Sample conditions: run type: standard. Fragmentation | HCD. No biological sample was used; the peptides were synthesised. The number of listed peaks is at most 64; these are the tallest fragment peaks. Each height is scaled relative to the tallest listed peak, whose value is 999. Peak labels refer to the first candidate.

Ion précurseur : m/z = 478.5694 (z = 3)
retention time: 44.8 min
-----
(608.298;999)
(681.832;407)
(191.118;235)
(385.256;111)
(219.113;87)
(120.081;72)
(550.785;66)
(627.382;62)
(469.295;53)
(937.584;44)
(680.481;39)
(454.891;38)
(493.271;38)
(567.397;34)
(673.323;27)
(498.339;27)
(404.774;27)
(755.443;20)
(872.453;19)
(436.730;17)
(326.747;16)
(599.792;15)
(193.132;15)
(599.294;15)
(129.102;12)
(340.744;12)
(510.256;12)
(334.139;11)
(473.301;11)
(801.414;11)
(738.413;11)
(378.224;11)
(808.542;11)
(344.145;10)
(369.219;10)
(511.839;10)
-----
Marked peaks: y10^2+ 608.30 | y11^2+ 681.83 | a2 191.12 | b2 219.11 | F immonium 120.08 | y9^2+ 550.79 | y11^3+ 454.89 | y8^2+ 493.27 | y5 673.32 | y7 872.45 | y7^2+ 436.73 | y10-H2O^2+ isotope 599.79 | y10-H2O^2+ 599.29 | y1-H2O 129.10 | y4 510.26 | b3 334.14 | y6 801.41 | int DDI 344.15
Best hit: AFDDIAKYFSEK (99%)
Monoisotopic mass: 1432.6874 Da
Precursor error: -0.7 ppm
Share of listed intensity explained: 80%
Cleavages seen: 8 of 11
Observed mass: 1432.686 Da
Stretches of unproven order: F9-K12